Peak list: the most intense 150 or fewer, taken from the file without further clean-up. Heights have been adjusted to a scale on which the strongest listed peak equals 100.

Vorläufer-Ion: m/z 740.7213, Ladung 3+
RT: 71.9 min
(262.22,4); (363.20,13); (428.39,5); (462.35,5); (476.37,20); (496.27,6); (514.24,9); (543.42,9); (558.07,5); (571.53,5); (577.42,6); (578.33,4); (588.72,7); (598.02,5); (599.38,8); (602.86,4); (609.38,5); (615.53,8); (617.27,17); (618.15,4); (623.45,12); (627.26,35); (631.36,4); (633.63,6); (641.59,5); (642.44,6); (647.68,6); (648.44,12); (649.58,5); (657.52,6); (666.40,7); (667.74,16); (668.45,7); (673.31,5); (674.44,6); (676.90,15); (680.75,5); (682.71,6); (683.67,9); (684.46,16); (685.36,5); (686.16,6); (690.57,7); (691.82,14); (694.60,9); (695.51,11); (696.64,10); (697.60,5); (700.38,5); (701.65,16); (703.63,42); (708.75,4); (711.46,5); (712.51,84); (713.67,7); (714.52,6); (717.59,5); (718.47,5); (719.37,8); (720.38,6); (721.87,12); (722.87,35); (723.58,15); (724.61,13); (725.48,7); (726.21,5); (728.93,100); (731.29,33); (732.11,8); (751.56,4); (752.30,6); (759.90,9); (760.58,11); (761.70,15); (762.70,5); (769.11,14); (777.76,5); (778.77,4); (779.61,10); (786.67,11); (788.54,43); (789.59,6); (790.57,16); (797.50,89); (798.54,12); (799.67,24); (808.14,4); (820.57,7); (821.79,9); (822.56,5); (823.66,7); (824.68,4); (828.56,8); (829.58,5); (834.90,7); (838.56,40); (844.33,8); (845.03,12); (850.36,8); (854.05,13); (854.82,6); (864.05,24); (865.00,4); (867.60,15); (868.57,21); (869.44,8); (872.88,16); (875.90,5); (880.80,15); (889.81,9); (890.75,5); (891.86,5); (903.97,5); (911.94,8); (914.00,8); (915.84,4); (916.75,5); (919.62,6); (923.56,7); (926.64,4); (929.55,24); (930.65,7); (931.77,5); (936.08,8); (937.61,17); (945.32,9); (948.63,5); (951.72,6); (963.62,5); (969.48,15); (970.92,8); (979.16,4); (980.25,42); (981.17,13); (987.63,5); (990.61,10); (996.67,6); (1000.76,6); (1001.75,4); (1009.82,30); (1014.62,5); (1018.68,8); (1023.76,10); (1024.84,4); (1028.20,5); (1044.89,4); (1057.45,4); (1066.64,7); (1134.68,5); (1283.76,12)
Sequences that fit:
  IAEEALGLATGQEVNTFLTSR	confident, 99%
Mods: none; Chemical formula: C96H158N26O34; Calculated mass: 2219.1434 Da; Precursor neutral mass: 2219.142 Da
Ions assigned: 262.22 y2; 363.20 y3; 476.37 y4; 496.27 b5-H2O; 514.24 b5; 609.38 b6-H2O; 623.45 y5; 627.26 b6; 666.40 b7-H2O; 676.90 y12++; 684.46 b7; 685.36 b7 13C; 703.63 y13-H2O++; 712.51 y13++; 769.11 y14++; 788.54 y15-H2O++; 790.57 b16-H2O++; 797.50 b8 or y15++; 799.67 b16++; 838.56 y7; 854.05 y16++; 864.05 b17-H2O++; 868.57 b9; 869.44 b9 13C; 889.81 y17++; 919.62 y8-H2O; 929.55 b18++; 937.61 y8; 980.25 b19++; 1018.68 y19++; 1023.76 b20++; 1066.64 y9; 1283.76 b13

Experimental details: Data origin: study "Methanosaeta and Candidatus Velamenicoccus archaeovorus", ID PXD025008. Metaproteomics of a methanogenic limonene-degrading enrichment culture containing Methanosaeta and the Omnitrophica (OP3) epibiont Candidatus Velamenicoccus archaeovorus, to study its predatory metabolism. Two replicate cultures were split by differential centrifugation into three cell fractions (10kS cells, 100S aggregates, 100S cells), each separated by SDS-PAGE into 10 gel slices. Sample conditions: run type: fraction series; organism: Methanosaeta and Candidatus Velamenicoccus archaeovorus (enrichment culture); material: cells; medium: methanogenic medium with limonene as carbon source; extract: 10 000 S pellet (10kS cells); fraction: gel slice 01. Protease: trypsin. Data were collected with CID fragmentation on LTQ Orbitrap Velos. Fragment tolerance: 0.5 m/z.